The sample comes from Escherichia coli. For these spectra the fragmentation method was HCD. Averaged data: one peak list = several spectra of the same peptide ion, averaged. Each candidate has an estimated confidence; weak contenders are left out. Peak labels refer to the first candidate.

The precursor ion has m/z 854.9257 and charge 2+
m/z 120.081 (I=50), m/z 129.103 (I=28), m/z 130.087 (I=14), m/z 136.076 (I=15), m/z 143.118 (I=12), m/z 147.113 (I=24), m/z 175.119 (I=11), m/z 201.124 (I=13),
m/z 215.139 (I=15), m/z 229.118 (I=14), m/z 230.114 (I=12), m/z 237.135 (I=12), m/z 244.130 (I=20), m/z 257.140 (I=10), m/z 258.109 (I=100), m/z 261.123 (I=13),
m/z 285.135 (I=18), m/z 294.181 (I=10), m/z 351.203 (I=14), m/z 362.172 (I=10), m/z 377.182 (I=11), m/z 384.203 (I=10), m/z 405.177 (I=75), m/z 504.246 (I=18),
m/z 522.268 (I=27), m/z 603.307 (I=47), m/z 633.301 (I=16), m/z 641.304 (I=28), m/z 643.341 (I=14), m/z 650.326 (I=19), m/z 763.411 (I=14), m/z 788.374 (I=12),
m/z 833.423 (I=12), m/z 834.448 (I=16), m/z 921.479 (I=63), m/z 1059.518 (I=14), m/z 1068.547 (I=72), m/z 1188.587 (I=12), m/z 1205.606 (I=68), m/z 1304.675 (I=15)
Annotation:
ion	m/z
y1 +K	147.113
y2 +F	294.181
y3 +G	351.203
y5 +GN	522.268
y6 +Q	650.326
y7 +I	763.411
y8 +A	834.448
y9 +S	921.479
y10 +F	1068.547
y11 +H	1205.606
y11++	603.307
y12 +V	1304.675
b2 +[Carbamyl]-DV	258.109
b3 +F	405.177
b4 +V	504.246
b5 +H	641.304
b6 +F	788.374
b9 +SAI	1059.518
y1-H2O	129.103
y1-NH3	130.087
y6-NH3	633.301
y11-NH3	1188.587
a2	230.114
a3	377.182
int. VH	237.135
int. HF-CO	257.140
int. HF	285.135
int. FVH	384.203
imm(F)	120.081
Proposed sequence: [Carbamyl]-DVFVHFSAIQGNGFK
Confidence: 0.99
Modified residues: carbamylation on the N-terminus
Intensity explained: 85%
Stretches of unproven order: D1-V2, G11-N12